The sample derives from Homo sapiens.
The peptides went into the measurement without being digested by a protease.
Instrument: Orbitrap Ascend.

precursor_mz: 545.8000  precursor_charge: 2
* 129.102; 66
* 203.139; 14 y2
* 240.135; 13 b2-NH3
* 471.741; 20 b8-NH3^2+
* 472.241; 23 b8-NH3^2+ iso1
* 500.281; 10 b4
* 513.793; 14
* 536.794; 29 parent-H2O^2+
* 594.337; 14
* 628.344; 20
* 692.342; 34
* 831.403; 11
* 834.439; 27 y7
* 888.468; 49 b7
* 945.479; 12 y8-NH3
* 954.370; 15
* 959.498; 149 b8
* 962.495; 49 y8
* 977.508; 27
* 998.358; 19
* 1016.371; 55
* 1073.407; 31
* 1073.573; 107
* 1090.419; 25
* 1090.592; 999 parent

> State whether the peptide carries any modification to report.
No, none.

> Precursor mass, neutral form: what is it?
Taking the proton mass 1.00728 off the m/z and then multiplying by 2 gives 1089.585 Da.

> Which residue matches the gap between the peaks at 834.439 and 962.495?
A residue mass of 128.059, that of glutamine (Q), matches the observed gap of 128.056.

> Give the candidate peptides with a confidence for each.
KQDKKEMAI
Certainty: near certain

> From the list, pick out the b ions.
b4, b7 and b8.

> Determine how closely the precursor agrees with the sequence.
The calculated m/z comes out at 545.7999, for an error of +0.2 ppm.

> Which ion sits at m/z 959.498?
That's b8 at m/z 959.498, in other words the first 8 residues (KQDKKEMA), charge 1+.